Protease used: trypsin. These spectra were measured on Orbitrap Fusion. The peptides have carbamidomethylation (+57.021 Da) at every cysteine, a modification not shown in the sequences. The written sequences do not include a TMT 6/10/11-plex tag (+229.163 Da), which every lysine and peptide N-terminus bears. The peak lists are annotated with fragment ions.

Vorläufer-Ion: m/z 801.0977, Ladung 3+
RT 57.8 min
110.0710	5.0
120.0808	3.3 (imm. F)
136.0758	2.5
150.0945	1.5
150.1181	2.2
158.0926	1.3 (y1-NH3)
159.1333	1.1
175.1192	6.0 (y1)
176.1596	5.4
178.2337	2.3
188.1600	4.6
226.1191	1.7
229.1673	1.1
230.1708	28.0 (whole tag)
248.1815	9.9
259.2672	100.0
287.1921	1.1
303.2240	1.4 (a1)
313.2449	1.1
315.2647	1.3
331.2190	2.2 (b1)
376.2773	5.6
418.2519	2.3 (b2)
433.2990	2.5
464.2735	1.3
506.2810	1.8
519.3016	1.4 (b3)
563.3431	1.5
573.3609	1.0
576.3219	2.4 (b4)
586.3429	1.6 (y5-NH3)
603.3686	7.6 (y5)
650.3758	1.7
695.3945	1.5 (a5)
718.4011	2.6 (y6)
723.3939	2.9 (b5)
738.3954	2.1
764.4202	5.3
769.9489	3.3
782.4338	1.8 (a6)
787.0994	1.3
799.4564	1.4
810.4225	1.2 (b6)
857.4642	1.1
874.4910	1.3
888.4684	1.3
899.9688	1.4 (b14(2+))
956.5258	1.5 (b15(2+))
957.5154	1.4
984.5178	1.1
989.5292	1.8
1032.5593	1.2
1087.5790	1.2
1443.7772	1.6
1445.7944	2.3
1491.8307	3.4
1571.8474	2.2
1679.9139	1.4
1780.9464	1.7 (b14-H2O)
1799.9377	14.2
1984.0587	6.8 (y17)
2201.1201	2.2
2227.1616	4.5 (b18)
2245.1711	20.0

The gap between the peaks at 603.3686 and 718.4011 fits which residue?
Observed 115.0325, residue mass 115.0269, matched to aspartate (D).

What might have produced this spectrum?
  TSTGFSTGGATKEDIALMR (prob. 99%)

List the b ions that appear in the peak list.
b1, b2, b3, b4, b5, b6, b14, b15 and b18.

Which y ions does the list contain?
y1, y5, y6 and y17.

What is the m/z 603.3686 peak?
The peak at m/z 603.3686 is y5: the last 5 residues (IALMR), charge 1+.